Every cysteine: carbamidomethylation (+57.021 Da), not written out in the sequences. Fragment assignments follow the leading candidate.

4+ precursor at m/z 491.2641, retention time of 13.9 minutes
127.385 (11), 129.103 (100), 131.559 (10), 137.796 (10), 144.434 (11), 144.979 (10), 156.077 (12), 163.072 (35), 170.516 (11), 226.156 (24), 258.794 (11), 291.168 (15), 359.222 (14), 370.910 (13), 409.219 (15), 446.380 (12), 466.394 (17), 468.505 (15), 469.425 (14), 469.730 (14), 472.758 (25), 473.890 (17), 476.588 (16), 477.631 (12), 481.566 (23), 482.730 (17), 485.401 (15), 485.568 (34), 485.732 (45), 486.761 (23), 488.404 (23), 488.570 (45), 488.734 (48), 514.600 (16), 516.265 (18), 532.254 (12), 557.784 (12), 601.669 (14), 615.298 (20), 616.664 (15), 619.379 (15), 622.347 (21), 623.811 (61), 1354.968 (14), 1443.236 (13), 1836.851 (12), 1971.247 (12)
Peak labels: 163.07 [y2] | 291.17 [y3] | 619.38 [y6] | 516.27 [b9++] | 623.81 [b11++] | 557.78 [b10-H2O++] | 615.30 [b11-NH3++] | 486.76 [p-H2O++++]
Peptide matches:
  DRRTGKSTETNPKSIKSG, probability 90%
Modifications: none; Theoretical neutral mass: 1961.0290 Da; Share of listed intensity explained: 20%; Bond coverage: 5 of 17; Residues whose order the peaks leave open: D1-E9, T10-N11, K13-I15, S17-G18

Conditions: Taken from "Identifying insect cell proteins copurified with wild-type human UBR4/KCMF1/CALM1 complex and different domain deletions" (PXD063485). Species: Trichoplusia ni. Sample details: strain: High Five cells; material: purified recombinant human UBR4/KCMF1/CALM1 complex with copurified insect proteins; extract: HisTrap affinity and size-exclusion purification. The proteins were cleaved with Asp-N. Acquisition: HCD on Orbitrap Exploris 480.